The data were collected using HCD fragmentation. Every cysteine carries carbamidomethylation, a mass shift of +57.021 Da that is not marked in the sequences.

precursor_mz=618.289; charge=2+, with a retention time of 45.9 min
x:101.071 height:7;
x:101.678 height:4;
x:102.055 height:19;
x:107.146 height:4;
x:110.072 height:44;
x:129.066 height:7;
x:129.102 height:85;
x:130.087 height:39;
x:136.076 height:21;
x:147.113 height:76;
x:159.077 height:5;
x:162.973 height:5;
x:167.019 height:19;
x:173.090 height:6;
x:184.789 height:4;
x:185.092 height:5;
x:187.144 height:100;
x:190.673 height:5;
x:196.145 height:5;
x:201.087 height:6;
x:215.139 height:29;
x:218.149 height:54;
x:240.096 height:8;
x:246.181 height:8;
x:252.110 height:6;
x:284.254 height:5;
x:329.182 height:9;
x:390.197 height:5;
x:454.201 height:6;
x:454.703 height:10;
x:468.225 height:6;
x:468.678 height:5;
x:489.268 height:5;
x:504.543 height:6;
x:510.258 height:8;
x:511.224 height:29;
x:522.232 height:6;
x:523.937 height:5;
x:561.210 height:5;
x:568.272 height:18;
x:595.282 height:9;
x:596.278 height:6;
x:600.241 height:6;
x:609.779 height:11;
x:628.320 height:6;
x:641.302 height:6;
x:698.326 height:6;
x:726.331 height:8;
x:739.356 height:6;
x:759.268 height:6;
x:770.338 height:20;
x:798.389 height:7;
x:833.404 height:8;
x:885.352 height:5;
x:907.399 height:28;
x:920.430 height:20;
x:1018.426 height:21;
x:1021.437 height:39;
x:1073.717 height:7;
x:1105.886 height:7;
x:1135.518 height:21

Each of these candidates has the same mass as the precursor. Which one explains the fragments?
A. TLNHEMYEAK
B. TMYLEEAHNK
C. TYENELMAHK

A, peptide TLNHEMYEAK. How many b and y ions does each candidate match? 14 for A, 1 for B and 1 for C.

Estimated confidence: 0.99
Assignments: y1+ at 147.113, y2+ at 218.149, y4+ at 510.258, y5+ at 641.302, y6+ at 770.338, y7+ at 907.399, y7++ at 454.201, y8+ at 1021.437, y8++ at 511.224, b2+ at 215.139, b3+ at 329.182, b5+ at 595.282, b6+ at 726.331, b8+ at 1018.426, y1-H2O+ at 129.102, y1-NH3+ at 130.087, a2+ at 187.144, a6+ at 698.326, prec-NH3++ at 609.779, int. EA-CO at 173.090, int. EA at 201.087, int. NH at 252.110, int. HEMY at 561.210, imm E at 102.055, imm H at 110.072, imm Y at 136.076